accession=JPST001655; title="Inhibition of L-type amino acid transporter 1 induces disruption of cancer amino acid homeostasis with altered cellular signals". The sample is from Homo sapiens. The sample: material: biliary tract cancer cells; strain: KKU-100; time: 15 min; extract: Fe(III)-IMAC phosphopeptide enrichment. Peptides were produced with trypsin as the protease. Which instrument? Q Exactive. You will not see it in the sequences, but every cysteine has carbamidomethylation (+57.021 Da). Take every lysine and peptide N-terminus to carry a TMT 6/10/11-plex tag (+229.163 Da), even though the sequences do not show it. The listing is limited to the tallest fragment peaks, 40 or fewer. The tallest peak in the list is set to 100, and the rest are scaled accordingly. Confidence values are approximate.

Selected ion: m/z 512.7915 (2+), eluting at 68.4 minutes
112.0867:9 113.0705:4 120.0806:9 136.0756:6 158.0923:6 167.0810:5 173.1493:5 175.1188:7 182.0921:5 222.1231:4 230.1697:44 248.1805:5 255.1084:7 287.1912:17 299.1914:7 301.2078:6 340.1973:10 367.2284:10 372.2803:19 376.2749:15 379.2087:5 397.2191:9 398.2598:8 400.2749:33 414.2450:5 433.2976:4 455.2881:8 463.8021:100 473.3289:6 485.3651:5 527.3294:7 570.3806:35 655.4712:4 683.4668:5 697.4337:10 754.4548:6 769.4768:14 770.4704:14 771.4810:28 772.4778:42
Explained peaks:
- y1+ +R, 175.1188
- b1+ +G, 287.1912
- b2+ +I, 400.2749
- b4+ +LG, 570.3806
- b5+ +L, 683.4668
- y1-NH3+, 158.0923
- y4-H3PO4+, 414.2450
- y5-H3PO4+, 527.3294
- a2+, 372.2803
- a3+, 485.3651
- a5+, 655.4712
- parent-H3PO4++, 463.8021
- imm. R-NH3, 112.0867
- whole tag, 230.1697
Proposed peptide: GILGLS[+79.9663]R (0.99)
PTMs: phosphorylation on S6; Molecular formula: C39[13C]4H79N11[15N]O14P; Share of listed intensity explained: 54%; Bond coverage: 5 of 6; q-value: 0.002; Protein match: Rho guanine nucleotide exchange factor 40 (ARHGEF40, Q8TER5); Residues: 1499-1505; Species: Homo sapiens; Observed mass: 1023.568 Da